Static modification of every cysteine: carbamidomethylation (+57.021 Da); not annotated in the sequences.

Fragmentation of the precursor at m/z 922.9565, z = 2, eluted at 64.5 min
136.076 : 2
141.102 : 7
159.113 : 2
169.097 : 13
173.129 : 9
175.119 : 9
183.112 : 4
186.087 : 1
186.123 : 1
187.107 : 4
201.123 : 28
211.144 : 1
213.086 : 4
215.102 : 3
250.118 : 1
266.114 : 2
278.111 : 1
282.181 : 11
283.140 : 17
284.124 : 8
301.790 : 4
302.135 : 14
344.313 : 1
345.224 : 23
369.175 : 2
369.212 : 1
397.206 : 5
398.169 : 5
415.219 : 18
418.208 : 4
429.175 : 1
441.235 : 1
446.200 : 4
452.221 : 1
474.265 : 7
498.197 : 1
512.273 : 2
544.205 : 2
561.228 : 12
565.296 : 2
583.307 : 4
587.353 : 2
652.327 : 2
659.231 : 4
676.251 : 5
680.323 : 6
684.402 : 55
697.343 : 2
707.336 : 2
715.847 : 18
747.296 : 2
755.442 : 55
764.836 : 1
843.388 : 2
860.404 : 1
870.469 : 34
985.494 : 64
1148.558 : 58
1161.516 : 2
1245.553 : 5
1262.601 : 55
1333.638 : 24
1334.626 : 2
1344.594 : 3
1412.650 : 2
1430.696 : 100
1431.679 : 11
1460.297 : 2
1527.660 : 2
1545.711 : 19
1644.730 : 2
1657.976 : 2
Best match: LSVDPANYDDAPLEGIR (secure, 99%)
Modifications: none
Chemical formula: C80H125N21O29
Bonds covered: 14 of 16
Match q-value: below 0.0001
Organism: Sordaria macrospora
Neutral mass: 1843.898 Da
Cleavage: one end was not made by the enzyme
Order not fixed by the main ion series: L1-S2, G15-I16
Matched peaks: y1 175.119; y3 345.224; y4 474.265; y5 587.353; y6 684.402; y7 755.442; y8 870.469; y9 985.494; y10 1148.558; y11 1262.601; y12 1333.638; y13 1430.696; y13²⁺ 715.847; y14 1545.711; b2 201.123; b4 415.219; b5 512.273; b6 583.307; b7 697.343; b8 860.404; b11 1161.516; y13-NH3²⁺ 707.336; b2-H2O 183.112; b3-H2O 282.181; b4-H2O 397.206; b6-H2O 565.296; b7-NH3 680.323; b8-NH3 843.388; a2 173.129; PA-CO internal 141.102; SV-CO internal 159.113; PA internal 169.097; AN internal 186.087; SV internal 187.107; PL internal 211.144; DP internal 213.086; VD internal 215.102; NY-CO internal 250.118; NY internal 278.111; PAN internal 283.140; DPA internal 284.124; SVD internal 302.135; DPAN internal 398.169; PANY internal 446.200; PANYD internal 561.228; immonium Y 136.076

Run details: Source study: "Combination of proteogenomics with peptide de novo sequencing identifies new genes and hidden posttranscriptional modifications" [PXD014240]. Derived from Sordaria macrospora. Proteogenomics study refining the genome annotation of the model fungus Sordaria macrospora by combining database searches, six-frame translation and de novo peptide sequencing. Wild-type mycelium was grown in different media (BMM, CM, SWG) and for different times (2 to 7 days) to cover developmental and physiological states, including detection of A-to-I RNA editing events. Conditions of this sample: strain: R19027 (wild type); genotype: wild type; genome: PRJNA391581; material: mycelium; time: 7 days; medium: BMM liquid medium; method: trypsin digestion, pH 8. Digestion was done with trypsin.